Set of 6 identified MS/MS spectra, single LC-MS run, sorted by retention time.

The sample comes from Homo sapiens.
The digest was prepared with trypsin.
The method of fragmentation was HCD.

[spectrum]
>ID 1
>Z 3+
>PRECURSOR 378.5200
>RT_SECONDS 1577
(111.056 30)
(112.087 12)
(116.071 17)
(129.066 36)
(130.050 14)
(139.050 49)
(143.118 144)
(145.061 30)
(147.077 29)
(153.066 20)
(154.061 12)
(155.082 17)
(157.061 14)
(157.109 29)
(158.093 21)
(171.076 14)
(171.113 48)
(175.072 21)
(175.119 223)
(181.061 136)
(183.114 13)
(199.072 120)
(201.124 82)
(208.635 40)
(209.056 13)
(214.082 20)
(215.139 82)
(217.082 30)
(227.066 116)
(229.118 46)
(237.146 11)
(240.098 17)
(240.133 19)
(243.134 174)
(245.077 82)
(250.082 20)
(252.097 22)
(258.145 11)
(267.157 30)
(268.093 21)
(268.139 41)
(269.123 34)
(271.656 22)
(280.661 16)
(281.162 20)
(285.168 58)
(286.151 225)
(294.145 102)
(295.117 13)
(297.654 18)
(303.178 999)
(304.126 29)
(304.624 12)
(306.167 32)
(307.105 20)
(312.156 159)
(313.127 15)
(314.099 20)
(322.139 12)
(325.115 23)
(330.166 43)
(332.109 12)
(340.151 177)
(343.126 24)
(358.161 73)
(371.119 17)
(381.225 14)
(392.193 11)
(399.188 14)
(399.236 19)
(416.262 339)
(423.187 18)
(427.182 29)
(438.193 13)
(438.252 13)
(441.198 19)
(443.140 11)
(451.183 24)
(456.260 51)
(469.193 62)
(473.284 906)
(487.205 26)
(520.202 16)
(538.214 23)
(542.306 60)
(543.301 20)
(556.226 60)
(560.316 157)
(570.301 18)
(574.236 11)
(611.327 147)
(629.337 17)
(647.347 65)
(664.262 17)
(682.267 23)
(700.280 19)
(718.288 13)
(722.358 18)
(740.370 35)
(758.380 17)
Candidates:
1) EDLESSGLQR [99%]
PTMs: none
Share of listed intensity explained: 73%
Bond coverage: 8 of 9
Organism: Homo sapiens
Neutral mass: 1132.538 Da
Peaks accounted for: imm R-NH3 = 112.087, internal-GL-CO = 143.118, internal-SG = 145.061, internal-SS-CO = 147.077, internal-SS-H2O = 157.061, y1-H2O = 157.109, y1-NH3 = 158.093, internal-GL = 171.113, internal-SS = 175.072, y1 = 175.119, internal-DL-CO = 201.124, y3++ = 208.635, internal-LE-CO = 215.139, a2 = 217.082, b2-H2O = 227.066, internal-DL = 229.118, y4++ = 237.146, internal-SGL-H2O = 240.133, internal-LE = 243.134, b2 = 245.077, internal-SGL = 258.145, y5-H2O++ = 271.656, y5++ = 280.661, y2-H2O = 285.168, y2-NH3 = 286.151, y2 = 303.178, a3 = 330.166, b3-H2O = 340.151, b3 = 358.161, y3-NH3 = 399.236, y3 = 416.262, y4-NH3 = 456.260, b4-H2O = 469.193, y4 = 473.284, b4 = 487.205, y5-H2O = 542.306, b5-H2O = 556.226, y5 = 560.316, b5 = 574.236, y6-H2O = 629.337, y6 = 647.347, b7-H2O = 700.280, b7 = 718.288, y7-H2O = 758.380

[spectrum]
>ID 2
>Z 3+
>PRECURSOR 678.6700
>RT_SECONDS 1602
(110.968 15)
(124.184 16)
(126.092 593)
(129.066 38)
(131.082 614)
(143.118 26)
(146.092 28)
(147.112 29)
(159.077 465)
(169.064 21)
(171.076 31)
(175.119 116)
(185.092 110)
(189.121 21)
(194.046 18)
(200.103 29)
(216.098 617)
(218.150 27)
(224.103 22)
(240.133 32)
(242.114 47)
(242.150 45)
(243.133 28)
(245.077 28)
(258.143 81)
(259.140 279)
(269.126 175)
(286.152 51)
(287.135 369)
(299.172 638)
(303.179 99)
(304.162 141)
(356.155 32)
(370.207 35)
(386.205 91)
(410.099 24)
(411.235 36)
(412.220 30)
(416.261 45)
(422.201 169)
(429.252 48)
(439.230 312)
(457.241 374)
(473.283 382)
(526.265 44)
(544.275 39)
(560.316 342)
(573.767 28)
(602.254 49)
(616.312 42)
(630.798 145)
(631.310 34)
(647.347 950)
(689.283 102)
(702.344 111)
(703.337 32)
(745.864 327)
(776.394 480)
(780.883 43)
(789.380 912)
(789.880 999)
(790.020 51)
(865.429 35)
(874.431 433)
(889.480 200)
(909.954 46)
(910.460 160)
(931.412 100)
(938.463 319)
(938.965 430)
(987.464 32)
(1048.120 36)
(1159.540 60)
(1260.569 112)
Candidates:
1) SAGAK[+42.0106]SSGGREDLESSGLQR [99%]
PTMs: acetylation on K5
Share of listed intensity explained: 86%
Bond coverage: 14 of 19
Organism: Homo sapiens
Neutral mass: 2032.988 Da
Peaks accounted for: imm K(ac)-NH3 = 126.092, internal-AG = 129.066, a2 = 131.082, imm K(ac) = 143.118, b2 = 159.077, y1 = 175.119, internal-AGA = 200.103, b3 = 216.098, internal-K[+42.0106]S-H2O = 240.133, internal-AK[+42.0106] = 242.150, internal-LE = 243.133, internal-ED = 245.077, internal-K[+42.0106]S = 258.143, a4 = 259.140, b4-H2O = 269.126, y2-NH3 = 286.152, b4 = 287.135, internal-GAK[+42.0106] = 299.172, y2 = 303.179, internal-AGAK[+42.0106] = 370.207, internal-GAK[+42.0106]S = 386.205, y3 = 416.261, b5-H2O = 439.230, b5 = 457.241, y4 = 473.283, b6-H2O = 526.265, b6 = 544.275, y5 = 560.316, b7 = 631.310, y6 = 647.347, y13++ = 702.344, y14++ = 745.864, y7 = 776.394, y15++ = 789.380, y15++ iso1 = 789.880, y16-H2O++ = 865.429, y16++ = 874.431, y8 = 889.480, y17++ = 909.954, y18++ = 938.463, y18++ iso1 = 938.965

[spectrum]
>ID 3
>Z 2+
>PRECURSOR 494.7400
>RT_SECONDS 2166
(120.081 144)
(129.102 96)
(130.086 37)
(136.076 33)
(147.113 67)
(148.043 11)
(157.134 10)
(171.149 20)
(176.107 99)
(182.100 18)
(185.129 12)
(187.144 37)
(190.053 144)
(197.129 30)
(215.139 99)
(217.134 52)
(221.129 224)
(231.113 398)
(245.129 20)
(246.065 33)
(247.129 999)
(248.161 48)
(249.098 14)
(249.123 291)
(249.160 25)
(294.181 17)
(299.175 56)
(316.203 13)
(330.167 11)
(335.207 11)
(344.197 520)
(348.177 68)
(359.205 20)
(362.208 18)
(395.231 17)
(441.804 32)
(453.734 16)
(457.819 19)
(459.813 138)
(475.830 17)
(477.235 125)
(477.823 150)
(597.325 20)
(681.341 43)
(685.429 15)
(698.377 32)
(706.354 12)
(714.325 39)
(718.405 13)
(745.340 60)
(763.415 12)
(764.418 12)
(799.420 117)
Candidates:
1) [+42.0106]-M[+15.9949]TTTTTFK [90%]
PTMs: acetylation on the N-terminus and oxidation on M1
Share of listed intensity explained: 16%
Bond coverage: 6 of 7
Organism: Homo sapiens
Neutral mass: 987.465 Da
Peaks accounted for: imm F = 120.081, y1-H2O = 129.102, y1-NH3 = 130.086, y1 = 147.113, b1 = 190.053, y2 = 294.181, y3 = 395.231, y5 = 597.325, y6-NH3 = 681.341, y6 = 698.377, y7 = 799.420

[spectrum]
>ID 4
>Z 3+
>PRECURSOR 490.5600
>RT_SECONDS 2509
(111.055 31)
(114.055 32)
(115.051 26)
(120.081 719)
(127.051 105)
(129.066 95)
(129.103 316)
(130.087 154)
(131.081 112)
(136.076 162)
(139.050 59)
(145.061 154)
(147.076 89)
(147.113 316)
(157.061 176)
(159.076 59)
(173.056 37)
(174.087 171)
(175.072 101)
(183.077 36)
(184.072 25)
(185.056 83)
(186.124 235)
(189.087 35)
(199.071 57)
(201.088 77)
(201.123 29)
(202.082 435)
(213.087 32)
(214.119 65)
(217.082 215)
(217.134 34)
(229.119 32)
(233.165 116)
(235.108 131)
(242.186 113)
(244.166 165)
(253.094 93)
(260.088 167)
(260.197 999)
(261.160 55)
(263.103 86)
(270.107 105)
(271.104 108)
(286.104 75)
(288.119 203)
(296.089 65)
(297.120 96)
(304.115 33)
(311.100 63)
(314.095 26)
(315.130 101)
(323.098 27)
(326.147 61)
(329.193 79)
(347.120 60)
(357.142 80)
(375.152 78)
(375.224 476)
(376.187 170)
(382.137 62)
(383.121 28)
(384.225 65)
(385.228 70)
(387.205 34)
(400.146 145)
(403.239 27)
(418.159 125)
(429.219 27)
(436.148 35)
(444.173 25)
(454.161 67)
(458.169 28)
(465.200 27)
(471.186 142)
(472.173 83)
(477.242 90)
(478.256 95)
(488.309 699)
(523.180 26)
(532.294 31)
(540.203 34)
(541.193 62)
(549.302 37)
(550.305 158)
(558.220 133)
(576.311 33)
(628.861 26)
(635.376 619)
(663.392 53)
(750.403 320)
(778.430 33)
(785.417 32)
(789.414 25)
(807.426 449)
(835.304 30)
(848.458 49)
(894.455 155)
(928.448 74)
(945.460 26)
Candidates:
1) NSSEASSGDFLDLK [90%]
PTMs: none
Share of listed intensity explained: 75%
Bond coverage: 10 of 13
Organism: Homo sapiens
Neutral mass: 1468.658 Da
Peaks accounted for: imm F = 120.081, internal-SG-H2O = 127.051, y1-H2O = 129.103, y1-NH3 = 130.087, internal-AS-CO = 131.081, internal-SG = 145.061, internal-SS-CO = 147.076, y1 = 147.113, internal-SS-H2O = 157.061, internal-AS = 159.076, internal-GD = 173.056, a2 = 174.087, internal-SS = 175.072, internal-EA-H2O = 183.077, b2-H2O = 184.072, b2-NH3 = 185.056, internal-SE-CO = 189.087, internal-SE-H2O = 199.071, internal-EA = 201.088, internal-LD-CO = 201.123, b2 = 202.082, internal-SE = 217.082, internal-LD = 229.119, internal-FL-CO = 233.165, internal-DF-CO = 235.108, y2-H2O = 242.186, internal-SGD = 260.088, y2 = 260.197, internal-FL = 261.160, internal-DF = 263.103, internal-SEA-H2O = 270.107, b3-H2O = 271.104, internal-SSE-H2O = 286.104, internal-SEA = 288.119, internal-SSE = 304.115, internal-SSGD = 347.120, internal-SSEA = 375.152, y3 = 375.224, internal-DFL = 376.187, b4-H2O = 400.146, b4 = 418.159, b5-H2O = 471.186, y4 = 488.309, b6-H2O = 558.220, y5 = 635.376, y6 = 750.403, y7-H2O = 789.414, y7 = 807.426, b9 = 835.304, y8 = 894.455

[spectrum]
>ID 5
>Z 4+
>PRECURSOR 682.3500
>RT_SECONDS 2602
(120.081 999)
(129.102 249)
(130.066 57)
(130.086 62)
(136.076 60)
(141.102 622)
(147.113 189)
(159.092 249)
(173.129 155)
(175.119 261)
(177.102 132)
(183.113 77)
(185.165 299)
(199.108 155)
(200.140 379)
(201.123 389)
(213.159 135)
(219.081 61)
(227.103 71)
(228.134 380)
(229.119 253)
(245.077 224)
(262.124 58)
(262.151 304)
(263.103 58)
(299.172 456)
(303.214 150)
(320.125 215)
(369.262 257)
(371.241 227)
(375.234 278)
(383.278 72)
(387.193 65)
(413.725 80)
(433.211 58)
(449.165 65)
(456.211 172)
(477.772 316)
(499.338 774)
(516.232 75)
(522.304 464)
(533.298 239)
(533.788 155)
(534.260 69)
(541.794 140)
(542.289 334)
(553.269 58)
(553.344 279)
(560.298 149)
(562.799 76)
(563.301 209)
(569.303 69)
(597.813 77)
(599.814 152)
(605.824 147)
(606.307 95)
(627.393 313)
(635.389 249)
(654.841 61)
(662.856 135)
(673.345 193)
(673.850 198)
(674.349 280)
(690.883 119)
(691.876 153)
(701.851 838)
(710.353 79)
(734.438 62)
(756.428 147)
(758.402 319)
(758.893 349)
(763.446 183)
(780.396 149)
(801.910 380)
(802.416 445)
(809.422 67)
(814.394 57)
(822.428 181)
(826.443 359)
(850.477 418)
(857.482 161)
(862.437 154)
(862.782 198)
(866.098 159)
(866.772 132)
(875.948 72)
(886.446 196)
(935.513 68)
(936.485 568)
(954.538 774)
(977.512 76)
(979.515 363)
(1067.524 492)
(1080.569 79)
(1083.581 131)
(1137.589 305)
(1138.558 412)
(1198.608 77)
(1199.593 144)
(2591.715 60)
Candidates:
1) [+42.0106]-VLRPPGGGSNFSLGFDEPTEQPVRK [99%]
PTMs: acetylation on the N-terminus
Share of listed intensity explained: 41%
Bond coverage: 15 of 24
Organism: Homo sapiens
Neutral mass: 2725.371 Da
Peaks accounted for: imm F = 120.081, y1-H2O = 129.102, y1-NH3 = 130.086, y1 = 147.113, y2 = 303.214, internal-GFD = 320.125, a3 = 383.278, internal-LGFD = 433.211, internal-GFDE = 449.165, internal-PTEQ = 456.211, y8++ = 477.772, y4 = 499.338, y9-H2O++ = 533.298, y9-NH3++ = 533.788, y9++ = 542.289, b11++ = 562.799, y10++ = 599.814, b12++ = 606.307, y5 = 627.393, b13++ = 662.856, y11++ = 673.345, y11++ iso1 = 673.850, y11++ iso2 = 674.349, y12++ = 701.851, y6 = 756.428, y13++ = 758.402, y14++ = 801.910, y14++ iso1 = 802.416, b16++ = 822.428, y7 = 857.482, y24+++ = 862.437, y8 = 954.538, b10 = 977.512, y9 = 1083.581, y10 = 1198.608

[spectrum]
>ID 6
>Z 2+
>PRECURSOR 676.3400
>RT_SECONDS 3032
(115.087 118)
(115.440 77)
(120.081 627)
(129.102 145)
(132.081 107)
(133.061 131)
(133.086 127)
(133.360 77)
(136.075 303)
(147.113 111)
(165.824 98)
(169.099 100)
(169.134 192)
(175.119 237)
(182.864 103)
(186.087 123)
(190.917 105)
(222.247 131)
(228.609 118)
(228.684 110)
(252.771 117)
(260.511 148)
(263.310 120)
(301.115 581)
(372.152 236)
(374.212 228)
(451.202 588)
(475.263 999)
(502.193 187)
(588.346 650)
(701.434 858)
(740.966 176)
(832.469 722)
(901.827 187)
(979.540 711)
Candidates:
1) ADNAFMLLTQAR via the M+1 peak [90%]
PTMs: none
Share of listed intensity explained: 64%
Bond coverage: 8 of 11
Neutral mass: 1350.665 Da (M+1 peak)
Peaks accounted for: imm F = 120.081, y1 = 175.119, internal-NA = 186.087, b3 = 301.115, b4 = 372.152, y3 = 374.212, y4 = 475.263, b5-NH3 = 502.193, y5 = 588.346, y6 = 701.434, y7 = 832.469, y8 = 979.540